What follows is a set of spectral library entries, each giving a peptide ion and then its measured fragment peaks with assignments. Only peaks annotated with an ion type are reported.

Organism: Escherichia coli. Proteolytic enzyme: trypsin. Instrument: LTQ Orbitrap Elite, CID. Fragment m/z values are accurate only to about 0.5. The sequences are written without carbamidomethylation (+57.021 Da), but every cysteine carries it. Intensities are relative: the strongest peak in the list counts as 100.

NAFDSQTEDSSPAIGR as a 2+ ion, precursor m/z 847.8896
345.2 15 (y3)
399.2 20 (y4-NH3)
513.2 100 (y5)
535.1 48 (b5)
645.1 20 (b6-H2O)
785.4 16 (y8-NH3)
802.4 26 (y8)
893.3 15 (b8)
913.4 20 (y9-H2O)
931.4 54 (y9)
932.4 27 (y9 isotope)
1165.5 31 (b11-NH3)
1166.3 28 (b11-NH3 isotope)
Probability correct: 99%

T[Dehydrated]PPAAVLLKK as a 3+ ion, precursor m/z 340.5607
129.1 44 (y1-H2O)
147.0 10 (y1)
153.1 91 (a2)
181.1 85 (b2)
275.2 19 (y2)
278.2 68 (b3)
316.9 13 (b7 2+)
371.8 16 (y7 2+)
388.3 100 (y3)
389.4 11 (y3 isotope)
420.4 64 (y8 2+)
469.0 41 (y9 2+)
501.3 12 (y4 or b6-H2O)
519.3 29 (b6)
632.5 22 (b7)
Probability correct: 90%